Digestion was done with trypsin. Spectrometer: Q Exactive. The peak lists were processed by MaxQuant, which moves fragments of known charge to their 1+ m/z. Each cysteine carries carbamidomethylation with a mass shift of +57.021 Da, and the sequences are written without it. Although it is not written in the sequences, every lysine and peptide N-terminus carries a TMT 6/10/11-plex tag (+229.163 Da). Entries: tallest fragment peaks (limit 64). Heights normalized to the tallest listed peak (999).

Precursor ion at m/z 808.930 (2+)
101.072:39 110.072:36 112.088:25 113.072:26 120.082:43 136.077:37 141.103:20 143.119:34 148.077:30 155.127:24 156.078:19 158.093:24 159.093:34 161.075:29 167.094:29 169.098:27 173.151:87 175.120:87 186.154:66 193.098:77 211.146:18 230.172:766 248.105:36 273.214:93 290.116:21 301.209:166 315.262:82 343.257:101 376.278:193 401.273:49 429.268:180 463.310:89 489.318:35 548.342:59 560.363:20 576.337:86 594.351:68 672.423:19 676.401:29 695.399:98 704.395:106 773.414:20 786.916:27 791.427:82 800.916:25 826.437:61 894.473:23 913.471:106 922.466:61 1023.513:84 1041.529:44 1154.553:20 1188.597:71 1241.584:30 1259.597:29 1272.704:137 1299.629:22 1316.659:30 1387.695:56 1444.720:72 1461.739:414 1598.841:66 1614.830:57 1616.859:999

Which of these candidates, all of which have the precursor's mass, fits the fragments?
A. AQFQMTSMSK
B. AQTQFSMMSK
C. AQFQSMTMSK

Answer: C
Matched b and y ions by option: 14 for A, 10 for B and 18 for C.

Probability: 0.99
Peak labels: 101.072 is imm. Q; 120.082 is imm. F; 230.172 is whole tag; 273.214 is a1; 301.209 is b1; 376.278 is y1; 401.273 is a2; 429.268 is b2; 463.310 is y2; 548.342 is a3; 576.337 is b3; 594.351 is y3; 676.401 is a4; 695.399 is y4; 704.395 is b4; 773.414 is b5-H2O; 791.427 is b5; 826.437 is y5; 894.473 is a6; 913.471 is y6; 922.466 is b6; 1023.513 is b7; 1041.529 is y7; 1154.553 is b8; 1188.597 is y8; 1241.584 is b9; 1299.629 is y9-NH3; 1316.659 is y9; 1616.859 is precursor